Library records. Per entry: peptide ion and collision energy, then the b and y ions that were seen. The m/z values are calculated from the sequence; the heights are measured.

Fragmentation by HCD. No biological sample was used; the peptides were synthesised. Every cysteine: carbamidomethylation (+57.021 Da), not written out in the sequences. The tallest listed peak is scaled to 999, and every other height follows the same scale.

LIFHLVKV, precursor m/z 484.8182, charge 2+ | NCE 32
118.0863	250	y1+
227.1754	589	b2+
246.1812	619	y2+
298.2000	220	y5++
345.2496	160	y3+
371.7342	599	y6++
374.2438	30	b3+
426.2787	20	b7++
428.2762	230	y7++
458.3337	320	y4+
511.3027	579	b4+
595.3926	420	y5+
624.3868	589	b5+
723.4552	390	b6+
742.4610	999	y6+
851.5502	20	b7+
855.5451	110	y7+

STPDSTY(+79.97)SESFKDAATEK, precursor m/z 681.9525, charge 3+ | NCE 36
147.1128	999	y1+
189.0870	719	b2+
276.1554	370	y2+
377.2031	519	y3+
448.2402	110	y4+
498.7535	100	y9++
519.2773	500	y5+
634.3043	739	y6+
728.3056	150	y12++
762.3992	450	y7+
778.8295	400	y13++
822.3455	709	y14++
879.8589	619	y15++
909.4677	200	y8+
996.4996	410	y9+
1125.5422	130	y10+
1212.5742	450	y11+

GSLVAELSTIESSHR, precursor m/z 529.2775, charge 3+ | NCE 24
145.0608	30	b2+
258.1448	80	b3+
357.2133	80	b4+
399.2099	10	y3+
428.2504	20	b5+
458.7278	40	y8++
486.2419	40	y4+
515.2698	80	y9++
579.7911	150	y10++
615.3097	999	y11++
664.8439	569	y12++
721.3859	120	y13++
728.3686	30	y6+
829.4163	30	y7+
916.4483	50	y8+
1029.5323	10	y9+

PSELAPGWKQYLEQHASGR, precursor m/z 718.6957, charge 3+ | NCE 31
175.1190	60	y1+
185.0921	110	b2+
232.1404	20	y2+
264.1379	20	y5++
314.1347	210	b3+
319.1725	60	y3+
390.2096	70	y4+
427.2187	140	b4+
498.2558	130	b5+
527.2685	100	y5+
530.7621	10	y9++
594.7914	10	y10++
595.3086	30	b6+
629.3168	20	b11++
652.3301	10	b7+
655.3270	100	y6+
658.8389	50	y11++
751.8786	50	y12++
780.3893	90	y13++
784.3696	120	y7+
828.9157	999	y14++
864.4343	260	y15++
897.4537	90	y8+
920.9763	90	y16++
985.4976	90	y17++
990.4841	30	b18++
1029.0135	190	y18++
1060.5171	130	y9+
1188.5756	150	y10+
1257.6262	10	b11+
1316.6705	40	y11+
1656.8241	10	y14+